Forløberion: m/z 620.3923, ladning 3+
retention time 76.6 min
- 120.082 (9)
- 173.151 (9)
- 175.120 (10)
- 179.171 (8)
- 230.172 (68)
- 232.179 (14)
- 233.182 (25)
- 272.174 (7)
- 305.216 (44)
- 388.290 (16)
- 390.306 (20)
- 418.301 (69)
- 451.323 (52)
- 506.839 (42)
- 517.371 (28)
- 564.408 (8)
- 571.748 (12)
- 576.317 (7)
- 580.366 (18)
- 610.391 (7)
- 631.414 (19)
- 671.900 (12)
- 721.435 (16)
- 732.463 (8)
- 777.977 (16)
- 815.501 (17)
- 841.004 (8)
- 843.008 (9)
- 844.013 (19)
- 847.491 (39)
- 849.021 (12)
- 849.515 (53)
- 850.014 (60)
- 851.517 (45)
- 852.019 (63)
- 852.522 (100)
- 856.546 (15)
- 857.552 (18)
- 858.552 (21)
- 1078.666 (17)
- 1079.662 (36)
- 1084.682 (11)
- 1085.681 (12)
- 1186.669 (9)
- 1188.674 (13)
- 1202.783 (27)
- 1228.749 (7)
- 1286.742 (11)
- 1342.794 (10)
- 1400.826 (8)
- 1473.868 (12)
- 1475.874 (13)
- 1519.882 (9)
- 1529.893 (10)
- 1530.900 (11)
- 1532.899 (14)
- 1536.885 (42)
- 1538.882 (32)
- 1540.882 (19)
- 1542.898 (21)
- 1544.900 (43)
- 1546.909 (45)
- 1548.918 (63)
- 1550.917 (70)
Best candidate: [TMTpro]-LVNTDK[TMTpro]EK[TMTpro]
Chance of being right: 99%
Modified residues: a TMTpro tag on the N-terminus, a TMTpro tag on K6 and a TMTpro tag on K8; Monoisotopic mass: 1858.1345 Da; Mass error: +11.0 ppm; Explained intensity: 24%; Bonds covered: 7 of 7; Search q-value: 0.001; Source protein: SEC24 homolog D, COPII coat complex component (Sec24d, Q6NXL1); Neutral mass: 1858.155 Da; Residues whose order the peaks leave open: none
Fragment ions: y1 at 451.323; y2 at 580.366; y3++ at 506.839; y5 at 1228.749; y6 at 1342.794; y6++ at 671.900; y7++ at 721.435; b1 at 418.301; b2 at 517.371; b3 at 631.414; b4 at 732.463; b5 at 847.491; a1 at 390.306; cleaved tag at 305.216

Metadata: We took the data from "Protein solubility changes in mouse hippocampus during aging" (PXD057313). Taxonomy: Mus musculus. The sample: run type: fraction series; material: hippocampus; fraction: 13. Proteins were proteolysed with trypsin. Setup: Orbitrap Exploris 480, HCD.